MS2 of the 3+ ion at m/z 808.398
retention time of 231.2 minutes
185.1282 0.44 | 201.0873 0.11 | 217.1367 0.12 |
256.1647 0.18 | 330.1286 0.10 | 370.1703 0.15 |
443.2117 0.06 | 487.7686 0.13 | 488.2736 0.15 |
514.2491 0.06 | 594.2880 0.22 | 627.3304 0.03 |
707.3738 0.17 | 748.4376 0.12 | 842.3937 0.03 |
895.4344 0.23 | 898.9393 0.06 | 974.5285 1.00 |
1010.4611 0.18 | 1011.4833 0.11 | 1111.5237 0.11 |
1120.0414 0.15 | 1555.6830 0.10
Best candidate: ALAEEILKGWNSTDGMLSQMTK - probable
Elemental formula: C104H171N27O35S2; Calculated monoisotopic mass: 2422.1872 Da; Explained intensity: 56%; Cleavages seen: 10 of 21; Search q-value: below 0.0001; Protein's organism: Pseudomonas putida; Measured neutral mass: 2422.172 Da
Marked peaks: 185.1282 = b2; 201.0873 = int(AE); 256.1647 = b3; 330.1286 = int(AEE); 443.2117 = int(LAEE); 514.2491 = b5; 594.2880 = y5; 627.3304 = b6; 707.3738 = y6; 842.3937 = y15++; 895.4344 = y8; 898.9393 = y16++; 1010.4611 = y9; 1011.4833 = y18-NH3++; 1120.0414 = y20++; 1555.6830 = y14

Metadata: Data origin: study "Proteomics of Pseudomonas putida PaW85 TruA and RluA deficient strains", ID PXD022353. Source species: Pseudomonas putida KT2440. Conditions of this sample: strain: PaW85 (KT2440 isogenic); material: whole cells; genotype: rluA deletion; medium: M9 glucose + casamino acids; time: mid-log phase. Digestion enzyme: trypsin. Run on LTQ Orbitrap XL.